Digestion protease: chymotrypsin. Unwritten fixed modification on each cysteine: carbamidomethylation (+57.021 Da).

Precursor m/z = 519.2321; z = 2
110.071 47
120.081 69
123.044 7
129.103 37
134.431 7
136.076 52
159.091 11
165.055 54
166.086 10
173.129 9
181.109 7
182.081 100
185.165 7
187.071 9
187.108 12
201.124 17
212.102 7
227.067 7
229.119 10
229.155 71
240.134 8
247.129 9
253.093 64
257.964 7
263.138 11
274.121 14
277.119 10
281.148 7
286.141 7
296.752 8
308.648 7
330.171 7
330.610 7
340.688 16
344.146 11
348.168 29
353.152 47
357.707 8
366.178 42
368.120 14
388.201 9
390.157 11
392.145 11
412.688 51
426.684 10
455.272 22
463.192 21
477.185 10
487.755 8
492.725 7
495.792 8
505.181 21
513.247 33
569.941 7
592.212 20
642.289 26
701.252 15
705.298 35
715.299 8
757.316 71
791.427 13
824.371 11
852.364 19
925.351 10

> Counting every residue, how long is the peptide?
The peptide is 8 residues long.

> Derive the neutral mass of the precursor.
1036.450 Da, the result of (m/z minus 1.00728) times 2.

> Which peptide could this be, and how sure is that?
#1 HDLFEDVY, almost certain

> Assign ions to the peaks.
y1 182.081
y2 281.148
b2 253.093
b3 366.178
b4 513.247
b5 642.289
b6 757.316
y2-H2O 263.138
b3-H2O 348.168
DL-CO internal 201.124
DL internal 229.119
FE internal 277.119
EDV internal 344.146
FED internal 392.145
immonium H 110.071
immonium F 120.081
immonium Y 136.076

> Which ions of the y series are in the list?
y1 and y2.